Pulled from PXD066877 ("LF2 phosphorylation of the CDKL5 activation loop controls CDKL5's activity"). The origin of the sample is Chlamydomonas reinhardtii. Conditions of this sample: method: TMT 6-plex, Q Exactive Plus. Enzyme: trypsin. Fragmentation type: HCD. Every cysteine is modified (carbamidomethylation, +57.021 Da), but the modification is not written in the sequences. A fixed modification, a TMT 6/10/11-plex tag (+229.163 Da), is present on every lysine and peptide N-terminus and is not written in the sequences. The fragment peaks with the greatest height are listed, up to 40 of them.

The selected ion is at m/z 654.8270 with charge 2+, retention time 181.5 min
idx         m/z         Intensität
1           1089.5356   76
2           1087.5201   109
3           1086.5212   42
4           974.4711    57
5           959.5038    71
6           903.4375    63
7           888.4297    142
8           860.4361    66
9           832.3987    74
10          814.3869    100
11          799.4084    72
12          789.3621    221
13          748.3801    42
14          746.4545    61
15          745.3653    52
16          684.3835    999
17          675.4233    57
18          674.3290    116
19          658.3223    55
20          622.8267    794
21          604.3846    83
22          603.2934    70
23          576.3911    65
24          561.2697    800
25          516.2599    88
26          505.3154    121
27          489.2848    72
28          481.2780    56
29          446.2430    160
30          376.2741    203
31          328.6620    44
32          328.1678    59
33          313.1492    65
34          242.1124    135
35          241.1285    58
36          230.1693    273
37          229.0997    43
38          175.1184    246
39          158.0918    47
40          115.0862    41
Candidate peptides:
#1 TDDPMVVM(+15.99)R, 99%
Modified residues: oxidation on M8
Monoisotopic mass: 1307.6416 Da
Precursor neutral mass: 1307.639 Da
Ions assigned: y1-NH3 158.0918, y1 175.1184, tag ion 230.1693, internal PMV 328.1678, b2 446.2430, b3 561.2697, parent-CH4SO^2+ 622.8267, b4 658.3223, y6-CH4SO 684.3835, y6 748.3801, b5 789.3621, y7-CH4SO 799.4084, a6 860.4361, b6 888.4297